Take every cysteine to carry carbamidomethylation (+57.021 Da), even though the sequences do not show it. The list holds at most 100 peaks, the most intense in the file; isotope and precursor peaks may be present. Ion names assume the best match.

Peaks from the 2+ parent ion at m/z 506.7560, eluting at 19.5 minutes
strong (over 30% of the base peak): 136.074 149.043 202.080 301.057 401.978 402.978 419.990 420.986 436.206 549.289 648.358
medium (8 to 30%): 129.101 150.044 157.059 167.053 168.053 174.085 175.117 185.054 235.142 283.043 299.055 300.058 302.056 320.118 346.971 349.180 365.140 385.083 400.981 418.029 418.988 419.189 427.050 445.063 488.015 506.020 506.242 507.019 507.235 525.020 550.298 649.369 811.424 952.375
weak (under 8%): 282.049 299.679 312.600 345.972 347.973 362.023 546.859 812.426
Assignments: y5 at 549.289, b2 at 202.080, y6 at 648.358, y4 at 436.206, Imm-Y at 136.074, b3 at 365.140, y7 at 811.424, y4-NH3 at 419.189, y1 at 175.117, b2-NH3 at 185.054, a2 at 174.085, y3 at 349.180, y7 isotope at 812.426
Candidates, best first:
  SNYVLSSSR [99%]
Modifications: none
Mass error: -1.1 ppm
Intensity explained: 37%
Bonds covered: 6 of 8
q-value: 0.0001
Order taken from the database: S1-N2

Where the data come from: The sample derives from Arabidopsis thaliana. Proteins were digested with trypsin. MS2 spectra: HCD, acquired on Orbitrap Exploris 480.